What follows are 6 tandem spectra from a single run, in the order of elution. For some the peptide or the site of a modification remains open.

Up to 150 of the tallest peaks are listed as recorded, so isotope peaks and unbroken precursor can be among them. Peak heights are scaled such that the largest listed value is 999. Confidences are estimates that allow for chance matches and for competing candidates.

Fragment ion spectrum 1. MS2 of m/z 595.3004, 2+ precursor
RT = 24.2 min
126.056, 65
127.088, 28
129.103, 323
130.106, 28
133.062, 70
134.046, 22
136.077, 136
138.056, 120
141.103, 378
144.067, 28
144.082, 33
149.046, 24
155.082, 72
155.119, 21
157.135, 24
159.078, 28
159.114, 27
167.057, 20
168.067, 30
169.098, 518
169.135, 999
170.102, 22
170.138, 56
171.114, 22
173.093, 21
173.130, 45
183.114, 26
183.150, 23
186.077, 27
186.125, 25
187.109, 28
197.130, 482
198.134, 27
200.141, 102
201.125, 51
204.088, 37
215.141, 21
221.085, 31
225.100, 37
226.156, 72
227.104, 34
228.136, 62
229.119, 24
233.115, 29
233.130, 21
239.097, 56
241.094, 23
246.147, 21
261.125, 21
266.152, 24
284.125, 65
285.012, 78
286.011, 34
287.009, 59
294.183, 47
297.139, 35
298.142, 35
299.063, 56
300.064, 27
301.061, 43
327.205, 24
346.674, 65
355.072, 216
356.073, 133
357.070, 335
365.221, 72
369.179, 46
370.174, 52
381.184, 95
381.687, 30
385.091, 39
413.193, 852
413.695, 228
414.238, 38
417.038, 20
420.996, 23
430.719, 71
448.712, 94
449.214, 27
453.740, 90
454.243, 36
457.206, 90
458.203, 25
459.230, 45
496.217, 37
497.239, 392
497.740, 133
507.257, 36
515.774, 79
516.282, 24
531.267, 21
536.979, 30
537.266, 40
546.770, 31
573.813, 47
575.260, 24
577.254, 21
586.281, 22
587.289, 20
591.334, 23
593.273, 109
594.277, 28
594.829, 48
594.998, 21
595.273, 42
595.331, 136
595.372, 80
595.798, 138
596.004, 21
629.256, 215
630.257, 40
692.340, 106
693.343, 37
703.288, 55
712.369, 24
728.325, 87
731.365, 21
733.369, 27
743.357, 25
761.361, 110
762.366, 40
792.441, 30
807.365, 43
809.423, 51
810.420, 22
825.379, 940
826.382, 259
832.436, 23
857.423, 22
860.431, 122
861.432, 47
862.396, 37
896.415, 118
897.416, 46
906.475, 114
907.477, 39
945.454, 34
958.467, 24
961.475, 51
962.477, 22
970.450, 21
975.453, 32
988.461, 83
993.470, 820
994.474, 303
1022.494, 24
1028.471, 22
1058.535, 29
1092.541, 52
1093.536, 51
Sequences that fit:
1) PVPAPVGDSHVD | 99%
What each peak is: y1 (134.046), PA-CO internal (141.103), PA internal (169.098), a2 (169.135), PA internal isotope (170.102), a2 isotope (170.138), b2 (197.130), b2 isotope (198.134), SH internal (225.100), y2 (233.115), PAP internal (266.152), b3 (294.183), b4 (365.221), PVGD internal (369.179), y3 (370.174), y8++ (413.193), y8++ isotope (413.695), y9++ (448.712), y9++ isotope (449.214), y4 (457.206), y10++ (497.239), y10++ isotope (497.740), PAPVGD internal (537.266), y11++ (546.770), PVGDSH internal (593.273), PVGDSH internal isotope (594.277), y6 (629.256), y6 isotope (630.257), y7 (728.325), y8-H2O (807.365), y8 (825.379), y8 isotope (826.382), y9 (896.415), y9 isotope (897.416), y10-H2O (975.453), y10 (993.470), y10 isotope (994.474), y11 (1092.541), y11 isotope (1093.536)

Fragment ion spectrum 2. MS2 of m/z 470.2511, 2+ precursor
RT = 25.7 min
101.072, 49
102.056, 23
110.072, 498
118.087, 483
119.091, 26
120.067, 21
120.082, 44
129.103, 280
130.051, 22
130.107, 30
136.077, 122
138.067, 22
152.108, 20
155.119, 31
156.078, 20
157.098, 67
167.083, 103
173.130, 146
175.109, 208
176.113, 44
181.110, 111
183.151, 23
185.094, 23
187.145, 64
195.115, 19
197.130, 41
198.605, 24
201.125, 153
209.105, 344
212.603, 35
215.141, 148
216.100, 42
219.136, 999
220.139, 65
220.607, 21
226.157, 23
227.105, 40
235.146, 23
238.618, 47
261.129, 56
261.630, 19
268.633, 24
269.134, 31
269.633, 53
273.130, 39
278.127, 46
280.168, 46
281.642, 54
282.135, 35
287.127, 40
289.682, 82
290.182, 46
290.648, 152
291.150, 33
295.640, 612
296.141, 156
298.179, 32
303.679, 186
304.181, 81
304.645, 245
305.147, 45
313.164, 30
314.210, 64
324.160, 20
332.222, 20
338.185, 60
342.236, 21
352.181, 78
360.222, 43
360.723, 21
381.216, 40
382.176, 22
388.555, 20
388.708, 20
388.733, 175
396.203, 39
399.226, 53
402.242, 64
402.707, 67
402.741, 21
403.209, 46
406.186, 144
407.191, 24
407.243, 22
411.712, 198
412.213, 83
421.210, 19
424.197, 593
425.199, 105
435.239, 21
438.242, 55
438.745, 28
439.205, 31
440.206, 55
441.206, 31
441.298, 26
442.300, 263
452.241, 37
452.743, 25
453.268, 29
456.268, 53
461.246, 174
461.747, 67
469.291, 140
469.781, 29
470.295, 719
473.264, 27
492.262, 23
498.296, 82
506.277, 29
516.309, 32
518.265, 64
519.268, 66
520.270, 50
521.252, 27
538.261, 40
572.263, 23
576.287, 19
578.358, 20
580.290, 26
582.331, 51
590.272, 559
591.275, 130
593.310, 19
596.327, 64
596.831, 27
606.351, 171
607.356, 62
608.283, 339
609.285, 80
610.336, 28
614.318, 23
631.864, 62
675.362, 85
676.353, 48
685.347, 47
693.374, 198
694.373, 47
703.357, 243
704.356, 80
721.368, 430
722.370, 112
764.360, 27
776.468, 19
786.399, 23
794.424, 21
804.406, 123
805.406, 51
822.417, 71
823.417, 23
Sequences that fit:
1) HASQPSLTV | 90%
What each peak is: immonium Q (101.072), immonium H (110.072), y1 (118.087), y1 isotope (119.091), PS-CO internal (157.098), PS-H2O internal (167.083), a2 (181.110), PS internal (185.094), LT-CO internal (187.145), LT-H2O internal (197.130), y2-H2O (201.125), b2 (209.105), b4++ (212.603), LT internal (215.141), SQ internal (216.100), y2 (219.136), y2 isotope (220.139), b5++ (261.129), b5++ isotope (261.630), b3-H2O (278.127), PSL-H2O internal (280.168), b6-H2O++ (295.640), b6-H2O++ isotope (296.141), PSL internal (298.179), b6++ (304.645), b6++ isotope (305.147), y3-H2O (314.210), y3 (332.222), b7-H2O++ (352.181), a4 (396.203), PSLT internal (399.226), b8-H2O++ (402.707), b8-H2O++ isotope (403.209), b4-H2O (406.186), b4-H2O isotope (407.191), b8++ (411.712), b8++ isotope (412.213), b4 (424.197), b4 isotope (425.199), precursor-H2O++ (461.246), precursor-H2O++ isotope (461.747), y5-H2O (498.296), y5 (516.309), b5 (521.252), a6 (580.290), b6-H2O (590.272), b6-H2O isotope (591.275), b6 (608.283), b6 isotope (609.285), a7 (693.374), a7 isotope (694.373), b7-H2O (703.357), b7-H2O isotope (704.356), b7 (721.368), b7 isotope (722.370), a8 (794.424), b8-H2O (804.406), b8-H2O isotope (805.406), b8 (822.417), b8 isotope (823.417)

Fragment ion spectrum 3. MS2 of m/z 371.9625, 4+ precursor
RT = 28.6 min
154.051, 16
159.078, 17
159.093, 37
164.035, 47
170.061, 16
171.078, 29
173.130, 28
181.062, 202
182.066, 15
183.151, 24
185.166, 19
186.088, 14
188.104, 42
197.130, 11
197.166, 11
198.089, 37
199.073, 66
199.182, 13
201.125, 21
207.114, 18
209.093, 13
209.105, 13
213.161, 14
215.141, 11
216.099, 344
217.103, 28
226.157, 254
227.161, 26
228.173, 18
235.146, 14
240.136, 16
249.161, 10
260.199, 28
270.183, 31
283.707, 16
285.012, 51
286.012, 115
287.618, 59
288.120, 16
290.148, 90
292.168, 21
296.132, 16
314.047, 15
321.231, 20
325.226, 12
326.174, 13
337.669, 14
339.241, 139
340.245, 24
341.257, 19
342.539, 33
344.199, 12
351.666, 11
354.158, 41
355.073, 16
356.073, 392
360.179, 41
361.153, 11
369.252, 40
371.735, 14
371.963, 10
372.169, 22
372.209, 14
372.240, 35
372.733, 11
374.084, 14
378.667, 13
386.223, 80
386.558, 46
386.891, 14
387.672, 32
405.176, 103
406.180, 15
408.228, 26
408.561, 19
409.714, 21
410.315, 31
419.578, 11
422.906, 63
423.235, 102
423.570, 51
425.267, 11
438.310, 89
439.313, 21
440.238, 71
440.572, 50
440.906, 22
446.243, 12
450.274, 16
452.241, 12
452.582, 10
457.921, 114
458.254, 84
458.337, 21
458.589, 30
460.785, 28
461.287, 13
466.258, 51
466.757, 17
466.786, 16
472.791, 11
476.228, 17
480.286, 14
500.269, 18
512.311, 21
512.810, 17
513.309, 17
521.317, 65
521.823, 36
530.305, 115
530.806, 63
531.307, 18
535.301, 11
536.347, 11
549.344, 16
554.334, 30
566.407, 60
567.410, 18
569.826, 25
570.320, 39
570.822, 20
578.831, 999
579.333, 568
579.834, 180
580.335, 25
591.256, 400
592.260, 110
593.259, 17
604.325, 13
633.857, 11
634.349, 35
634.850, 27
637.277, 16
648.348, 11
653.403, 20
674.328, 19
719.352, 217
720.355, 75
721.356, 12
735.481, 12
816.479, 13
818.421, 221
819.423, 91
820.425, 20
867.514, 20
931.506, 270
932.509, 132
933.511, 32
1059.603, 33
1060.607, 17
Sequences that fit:
1) LSQPKIVKWDRD | 98%
What each peak is: immonium W (159.093), a2 (173.130), IV-CO internal (185.166), SQ-CO internal (188.104), SQ-H2O internal (198.089), b2 (201.125), IV internal (213.161), SQ internal (216.099), SQ internal isotope (217.103), PK internal (226.157), PK internal isotope (227.161), VK internal (228.173), y4-NH3++ (287.618), y4-NH3++ isotope (288.120), y2 (290.148), y4++ (296.132), PKI internal (339.241), PKI internal isotope (340.245), KIV internal (341.257), y5-NH3++ (351.666), y5++ (360.179), precursor++++ (371.963), y9+++ (386.223), y9+++ isotope (386.558), y9+++ 2nd isotope (386.891), y3 (405.176), y3 isotope (406.180), b4-H2O (408.228), y6++ (409.714), PKIV internal (438.310), PKIV internal isotope (439.313), y11+++ (457.921), y11+++ isotope (458.254), y11+++ 2nd isotope (458.589), y7++ (466.258), y7++ isotope (466.757), y8++ (530.305), y8++ isotope (530.806), y8++ 2nd isotope (531.307), b5 (554.334), PKIVK internal (566.407), PKIVK internal isotope (567.410), y9-H2O++ (569.826), y9-NH3++ (570.320), y9-NH3++ isotope (570.822), y9++ (578.831), y9++ isotope (579.333), y9++ 2nd isotope (579.834), y9++ 3rd isotope (580.335), y4 (591.256), y4 isotope (592.260), y4 2nd isotope (593.259), y10-H2O++ (633.857), y10-NH3++ (634.349), y10-NH3++ isotope (634.850), y5 (719.352), y5 isotope (720.355), y5 2nd isotope (721.356), y6 (818.421), y6 isotope (819.423), y6 2nd isotope (820.425), y7 (931.506), y7 isotope (932.509), y7 2nd isotope (933.511), y8 (1059.603), y8 isotope (1060.607)

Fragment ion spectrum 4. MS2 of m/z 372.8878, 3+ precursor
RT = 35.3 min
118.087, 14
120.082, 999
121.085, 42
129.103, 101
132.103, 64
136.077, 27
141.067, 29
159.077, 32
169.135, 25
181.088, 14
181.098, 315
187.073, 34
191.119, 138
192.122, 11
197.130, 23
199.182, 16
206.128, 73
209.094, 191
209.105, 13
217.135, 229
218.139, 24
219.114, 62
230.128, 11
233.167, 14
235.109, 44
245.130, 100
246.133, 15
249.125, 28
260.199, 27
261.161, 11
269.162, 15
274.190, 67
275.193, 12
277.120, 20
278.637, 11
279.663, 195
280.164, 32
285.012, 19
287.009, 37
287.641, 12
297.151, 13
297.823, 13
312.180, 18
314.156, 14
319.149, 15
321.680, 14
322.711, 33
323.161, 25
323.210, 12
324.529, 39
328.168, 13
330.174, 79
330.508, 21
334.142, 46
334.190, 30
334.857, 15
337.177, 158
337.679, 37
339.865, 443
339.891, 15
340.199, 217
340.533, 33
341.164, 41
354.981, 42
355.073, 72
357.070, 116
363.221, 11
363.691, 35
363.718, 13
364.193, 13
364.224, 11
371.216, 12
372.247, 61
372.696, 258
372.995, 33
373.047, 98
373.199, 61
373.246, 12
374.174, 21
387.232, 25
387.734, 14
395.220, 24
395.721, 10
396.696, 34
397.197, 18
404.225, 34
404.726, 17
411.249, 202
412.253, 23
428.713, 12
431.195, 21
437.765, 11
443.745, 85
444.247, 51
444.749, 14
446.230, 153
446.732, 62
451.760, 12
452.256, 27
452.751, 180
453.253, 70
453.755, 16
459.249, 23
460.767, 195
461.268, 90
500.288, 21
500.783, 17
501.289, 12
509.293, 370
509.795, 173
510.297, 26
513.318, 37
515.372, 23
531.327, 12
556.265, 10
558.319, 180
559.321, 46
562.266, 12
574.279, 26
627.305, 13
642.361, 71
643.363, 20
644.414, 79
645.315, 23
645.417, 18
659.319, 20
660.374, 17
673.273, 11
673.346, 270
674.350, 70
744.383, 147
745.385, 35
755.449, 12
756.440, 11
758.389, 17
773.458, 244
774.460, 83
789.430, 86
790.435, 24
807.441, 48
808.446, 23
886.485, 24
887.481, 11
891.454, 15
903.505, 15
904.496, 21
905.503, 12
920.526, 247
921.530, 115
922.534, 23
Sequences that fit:
1) VPFEERVKI | 99%
What each peak is: immonium F (120.082), immonium F isotope (121.085), y1 (132.103), a2 (169.135), b2 (197.130), y2 (260.199), y5++ (322.711), y5++ isotope (323.210), y8+++ (339.865), y8+++ isotope (340.199), y8+++ 2nd isotope (340.533), PFE internal (374.174), y6++ (387.232), y6++ isotope (387.734), y7-H2O++ (451.760), y7-NH3++ (452.256), y7++ (460.767), y7++ isotope (461.268), y8-H2O++ (500.288), y8-NH3++ (500.783), y8-NH3++ isotope (501.289), y8++ (509.293), y8++ isotope (509.795), y8++ 2nd isotope (510.297), ERVK internal (513.318), y4 (515.372), FEER internal (562.266), y5 (644.414), y5 isotope (645.417), PFEER internal (659.319), y6-H2O (755.449), b6 (758.389), y6 (773.458), y6 isotope (774.460), y7-NH3 (903.505), y7 (920.526), y7 isotope (921.530), y7 2nd isotope (922.534)

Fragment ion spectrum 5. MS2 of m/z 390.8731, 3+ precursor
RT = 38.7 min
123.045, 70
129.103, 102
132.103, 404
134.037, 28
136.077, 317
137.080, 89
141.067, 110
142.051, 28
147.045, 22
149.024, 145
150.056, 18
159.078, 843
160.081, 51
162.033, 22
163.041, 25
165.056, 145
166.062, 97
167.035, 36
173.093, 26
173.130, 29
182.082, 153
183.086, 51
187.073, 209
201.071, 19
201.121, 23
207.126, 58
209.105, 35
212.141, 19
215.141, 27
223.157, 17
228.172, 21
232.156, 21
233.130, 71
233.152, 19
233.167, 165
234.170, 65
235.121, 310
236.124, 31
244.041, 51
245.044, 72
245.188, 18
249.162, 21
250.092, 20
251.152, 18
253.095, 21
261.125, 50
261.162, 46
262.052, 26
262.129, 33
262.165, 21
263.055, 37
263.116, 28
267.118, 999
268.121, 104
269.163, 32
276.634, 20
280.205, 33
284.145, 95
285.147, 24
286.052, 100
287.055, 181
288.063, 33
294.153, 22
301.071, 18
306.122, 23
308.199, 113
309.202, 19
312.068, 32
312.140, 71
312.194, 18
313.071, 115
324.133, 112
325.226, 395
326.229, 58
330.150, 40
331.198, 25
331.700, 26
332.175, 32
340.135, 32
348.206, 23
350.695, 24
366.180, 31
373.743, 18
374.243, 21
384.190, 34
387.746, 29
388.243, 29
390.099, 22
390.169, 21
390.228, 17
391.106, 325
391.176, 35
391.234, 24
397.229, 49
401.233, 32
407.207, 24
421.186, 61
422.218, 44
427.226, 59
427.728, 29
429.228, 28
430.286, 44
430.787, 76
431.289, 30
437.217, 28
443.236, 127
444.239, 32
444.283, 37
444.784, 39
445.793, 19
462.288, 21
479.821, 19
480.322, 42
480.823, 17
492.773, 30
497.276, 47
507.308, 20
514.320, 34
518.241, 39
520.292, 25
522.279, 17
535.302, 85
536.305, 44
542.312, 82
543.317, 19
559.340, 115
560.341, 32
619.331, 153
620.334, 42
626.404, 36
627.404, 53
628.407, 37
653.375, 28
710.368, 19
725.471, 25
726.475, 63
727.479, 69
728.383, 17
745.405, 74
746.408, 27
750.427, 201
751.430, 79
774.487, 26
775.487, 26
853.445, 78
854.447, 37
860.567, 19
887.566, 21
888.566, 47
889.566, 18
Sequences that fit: unidentified

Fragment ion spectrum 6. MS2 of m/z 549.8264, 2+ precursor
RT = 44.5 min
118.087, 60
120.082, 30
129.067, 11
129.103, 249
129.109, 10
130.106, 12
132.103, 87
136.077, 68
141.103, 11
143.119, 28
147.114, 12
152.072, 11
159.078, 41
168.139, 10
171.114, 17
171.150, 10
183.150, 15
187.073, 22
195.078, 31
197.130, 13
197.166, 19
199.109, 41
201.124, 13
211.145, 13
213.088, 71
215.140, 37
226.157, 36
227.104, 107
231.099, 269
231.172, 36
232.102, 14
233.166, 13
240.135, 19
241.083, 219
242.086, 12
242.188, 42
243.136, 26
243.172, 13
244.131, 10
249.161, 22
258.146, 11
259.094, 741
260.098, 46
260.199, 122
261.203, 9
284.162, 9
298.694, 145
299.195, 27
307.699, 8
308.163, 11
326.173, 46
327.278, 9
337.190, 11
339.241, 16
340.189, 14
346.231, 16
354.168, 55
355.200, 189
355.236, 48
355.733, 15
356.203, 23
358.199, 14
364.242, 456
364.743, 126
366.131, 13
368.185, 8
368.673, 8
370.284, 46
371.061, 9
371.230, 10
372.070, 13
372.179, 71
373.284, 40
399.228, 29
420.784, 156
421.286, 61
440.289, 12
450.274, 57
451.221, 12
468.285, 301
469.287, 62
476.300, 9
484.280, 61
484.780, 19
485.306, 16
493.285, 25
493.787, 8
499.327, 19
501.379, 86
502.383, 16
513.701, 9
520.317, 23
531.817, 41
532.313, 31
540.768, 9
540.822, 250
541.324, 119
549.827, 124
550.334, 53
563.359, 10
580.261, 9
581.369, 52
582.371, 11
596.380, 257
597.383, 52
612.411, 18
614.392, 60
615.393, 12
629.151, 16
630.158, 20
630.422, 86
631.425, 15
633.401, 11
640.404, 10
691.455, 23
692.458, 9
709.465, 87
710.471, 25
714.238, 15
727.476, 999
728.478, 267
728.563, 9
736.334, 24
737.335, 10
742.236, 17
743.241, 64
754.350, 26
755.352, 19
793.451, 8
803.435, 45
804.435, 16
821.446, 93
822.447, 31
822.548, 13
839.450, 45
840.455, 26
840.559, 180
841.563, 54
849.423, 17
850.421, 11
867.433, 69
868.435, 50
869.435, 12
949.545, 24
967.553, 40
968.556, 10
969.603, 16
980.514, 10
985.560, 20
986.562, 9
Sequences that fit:
1) EELPEKLKL | 99%
What each peak is: y1 (132.103), LP-CO internal (183.150), PE-CO internal (199.109), LP internal (211.145), EL-CO internal (215.140), PE internal (227.104), a2 (231.099), a2 isotope (232.102), EK-H2O internal (240.135), b2-H2O (241.083), b2-H2O isotope (242.086), y2-H2O (242.188), EL internal (243.136), y2-NH3 (243.172), EK internal (258.146), b2 (259.094), b2 isotope (260.098), y2 (260.199), y2 isotope (261.203), PEK-H2O internal (337.190), ELP internal (340.189), b3-H2O (354.168), PEK internal (355.200), y6-H2O++ (355.236), PEK internal isotope (356.203), y6++ (364.242), y6++ isotope (364.743), KLK internal (370.284), EKL internal (371.230), b3 (372.179), y3 (373.284), y7++ (420.784), y7++ isotope (421.286), b4-H2O (451.221), LPEK internal (468.285), LPEK internal isotope (469.287), y8-H2O++ (476.300), b8++ (484.280), b8++ isotope (484.780), y8++ (485.306), EKLK internal (499.327), y4 (501.379), y4 isotope (502.383), precursor-H2O++ (540.822), precursor-H2O++ isotope (541.324), precursor++ (549.827), precursor++ isotope (550.334), b5-H2O (580.261), PEKLK internal (596.380), PEKLK internal isotope (597.383), y5-H2O (612.411), y5 (630.422), y5 isotope (631.425), y6-H2O (709.465), y6-H2O isotope (710.471), y6 (727.476), y6 isotope (728.478), b7-H2O (821.446), b7-H2O isotope (822.447), y7-H2O (822.548), b7 (839.450), b7 isotope (840.455), y7 (840.559), y7 isotope (841.563), b8-H2O (949.545), b8 (967.553), b8 isotope (968.556), y8 (969.603)

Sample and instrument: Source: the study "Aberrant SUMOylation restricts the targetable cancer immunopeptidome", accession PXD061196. Sampled organism(s): Homo sapiens. Was there a digestion step? No, the peptides were measured without protease treatment. MS/MS on Q Exactive, fragmentation by HCD.